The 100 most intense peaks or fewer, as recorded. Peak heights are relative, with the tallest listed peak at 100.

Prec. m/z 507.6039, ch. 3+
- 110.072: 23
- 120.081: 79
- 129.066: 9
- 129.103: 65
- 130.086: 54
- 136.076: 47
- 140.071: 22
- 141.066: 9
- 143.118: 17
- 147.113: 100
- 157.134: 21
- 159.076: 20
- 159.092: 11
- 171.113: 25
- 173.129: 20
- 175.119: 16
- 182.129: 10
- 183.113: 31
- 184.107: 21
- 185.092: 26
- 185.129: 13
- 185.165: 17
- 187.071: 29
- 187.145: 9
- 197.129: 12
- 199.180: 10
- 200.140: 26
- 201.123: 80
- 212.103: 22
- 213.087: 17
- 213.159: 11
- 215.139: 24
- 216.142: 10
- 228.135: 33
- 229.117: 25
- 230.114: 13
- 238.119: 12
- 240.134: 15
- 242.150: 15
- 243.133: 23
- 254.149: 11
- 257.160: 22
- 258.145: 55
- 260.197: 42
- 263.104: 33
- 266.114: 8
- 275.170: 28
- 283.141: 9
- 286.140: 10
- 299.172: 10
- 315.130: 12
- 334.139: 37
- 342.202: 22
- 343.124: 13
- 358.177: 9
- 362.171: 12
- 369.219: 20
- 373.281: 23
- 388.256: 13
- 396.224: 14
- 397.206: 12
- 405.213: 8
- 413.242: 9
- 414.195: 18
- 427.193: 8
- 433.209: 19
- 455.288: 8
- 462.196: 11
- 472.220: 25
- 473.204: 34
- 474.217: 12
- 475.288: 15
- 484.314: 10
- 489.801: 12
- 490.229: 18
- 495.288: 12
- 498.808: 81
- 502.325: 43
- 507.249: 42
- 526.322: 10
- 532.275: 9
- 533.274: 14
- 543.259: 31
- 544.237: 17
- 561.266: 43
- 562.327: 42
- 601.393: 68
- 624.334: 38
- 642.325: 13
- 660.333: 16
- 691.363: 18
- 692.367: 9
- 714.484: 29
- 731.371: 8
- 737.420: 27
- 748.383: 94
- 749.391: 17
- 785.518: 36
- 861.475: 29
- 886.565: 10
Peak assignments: 147.113 y1 +K, 275.170 y2 +Q, 388.256 y3 +L, 475.288 y4 +S, 691.363 y6 +ES, 748.383 y7 +G, 861.475 y8 +L, 228.135 b2 +QV, 490.229 b4 +FD, 561.266 b5 +A, 660.333 b6 +V, 129.103 y1-18, 130.086 y1-17, 257.160 y2-18, 258.145 y2-17, 358.177 b3-17, 472.220 b4-18, 473.204 b4-17, 543.259 b5-18, 544.237 b5-17, 642.325 b6-18, 200.140 a2, 533.274 a5, 286.140 int. DAV, 334.139 int. FDA, 362.171 int. VFD, 433.209 int. VFDA, 120.081 immonium F, 692.367 y6 iso1, 749.391 y7 iso1
Proposed peptide: QVFDAVLGESSLQK
Reliability: 0.99
Modified residues: none
Molecular formula: C67H109N17O23
Theoretical neutral mass: 1519.7882 Da
Precursor mass error: +1.1 ppm
Cleavages seen: 10 of 13
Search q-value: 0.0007
Taxon: Caenorhabditis elegans
Order not shown by the fragments: Q1-V2, F3-D4, E9-S10
Another precursor seems to contribute: QTALVELLK/2 at m/z 507.81, with 230.114 b2, 260.197 y2, 373.281 y3, 502.325 y4, 601.393 y5, 785.518 y7, 886.565 y8

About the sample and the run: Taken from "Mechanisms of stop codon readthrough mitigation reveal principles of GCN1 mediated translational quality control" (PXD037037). Species in the dataset: Caenorhabditis elegans and Homo sapiens. The enzyme used for digestion was trypsin. Acquired on Q Exactive HF with HCD.